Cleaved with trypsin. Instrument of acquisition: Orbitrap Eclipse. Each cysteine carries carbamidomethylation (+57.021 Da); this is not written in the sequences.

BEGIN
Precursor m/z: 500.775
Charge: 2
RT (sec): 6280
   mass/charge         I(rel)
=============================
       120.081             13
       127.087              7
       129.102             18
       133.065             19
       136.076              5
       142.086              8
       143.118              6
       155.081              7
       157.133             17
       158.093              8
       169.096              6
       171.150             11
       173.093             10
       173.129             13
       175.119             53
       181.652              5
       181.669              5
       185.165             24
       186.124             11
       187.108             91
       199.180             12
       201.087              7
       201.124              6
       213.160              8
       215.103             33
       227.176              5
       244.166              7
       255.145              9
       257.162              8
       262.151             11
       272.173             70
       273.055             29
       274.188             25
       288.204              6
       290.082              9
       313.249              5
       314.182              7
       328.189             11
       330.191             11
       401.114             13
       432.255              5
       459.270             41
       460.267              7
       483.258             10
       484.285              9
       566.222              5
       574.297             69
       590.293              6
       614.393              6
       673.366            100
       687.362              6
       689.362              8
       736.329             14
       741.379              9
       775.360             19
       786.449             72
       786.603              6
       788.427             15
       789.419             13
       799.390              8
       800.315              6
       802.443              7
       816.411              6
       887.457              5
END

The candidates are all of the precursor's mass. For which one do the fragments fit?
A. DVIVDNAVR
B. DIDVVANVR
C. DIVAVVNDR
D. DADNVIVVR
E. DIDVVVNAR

Answer: A

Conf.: 99%
Fragment ions:
158.093 → y1-NH3
175.119 → y1
185.165 → internal VI-CO
187.108 → a2
213.160 → internal VI
215.103 → b2
257.162 → y2-NH3
274.188 → y2
328.189 → b3
459.270 → y4
574.297 → y5
673.366 → y6
786.449 → y7